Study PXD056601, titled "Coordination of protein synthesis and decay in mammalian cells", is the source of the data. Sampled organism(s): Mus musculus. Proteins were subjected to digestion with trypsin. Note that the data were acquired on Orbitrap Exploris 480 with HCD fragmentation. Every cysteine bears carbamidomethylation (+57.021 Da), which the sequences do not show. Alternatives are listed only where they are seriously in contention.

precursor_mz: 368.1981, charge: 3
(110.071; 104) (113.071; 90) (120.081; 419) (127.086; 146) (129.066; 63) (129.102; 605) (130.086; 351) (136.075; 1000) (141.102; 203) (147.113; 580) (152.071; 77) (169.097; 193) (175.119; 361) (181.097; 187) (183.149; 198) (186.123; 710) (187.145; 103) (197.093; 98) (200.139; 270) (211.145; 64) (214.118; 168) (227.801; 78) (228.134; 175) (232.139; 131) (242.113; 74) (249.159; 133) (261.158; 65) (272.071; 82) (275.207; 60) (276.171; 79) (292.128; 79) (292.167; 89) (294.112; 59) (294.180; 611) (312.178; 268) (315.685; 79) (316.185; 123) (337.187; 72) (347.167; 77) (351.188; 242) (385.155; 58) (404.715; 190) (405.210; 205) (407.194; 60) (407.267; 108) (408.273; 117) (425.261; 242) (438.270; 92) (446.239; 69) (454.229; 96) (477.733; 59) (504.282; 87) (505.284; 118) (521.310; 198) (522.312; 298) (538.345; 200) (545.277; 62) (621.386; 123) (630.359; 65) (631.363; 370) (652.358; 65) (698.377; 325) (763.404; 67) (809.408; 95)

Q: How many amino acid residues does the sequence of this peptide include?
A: 8 residues long.

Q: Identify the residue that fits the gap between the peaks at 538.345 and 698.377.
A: Observed difference: 160.032. Matching residue: cysteine (C) with carbamidomethylation. Residue mass: 160.031.

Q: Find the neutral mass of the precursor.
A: The calculation (m/z − 1.00728) × 3 returns 1101.572 Da.

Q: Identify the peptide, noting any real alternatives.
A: LYQCLLHR (confidence 99%)

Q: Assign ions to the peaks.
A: y1 (175.119) | y2 (312.178) | y3 (425.261) | y4 (538.345) | y5 (698.377) | b3 (405.210) | y6-NH3 (809.408) | a2 (249.159) | imm(H) (110.071) | imm(Y) (136.075)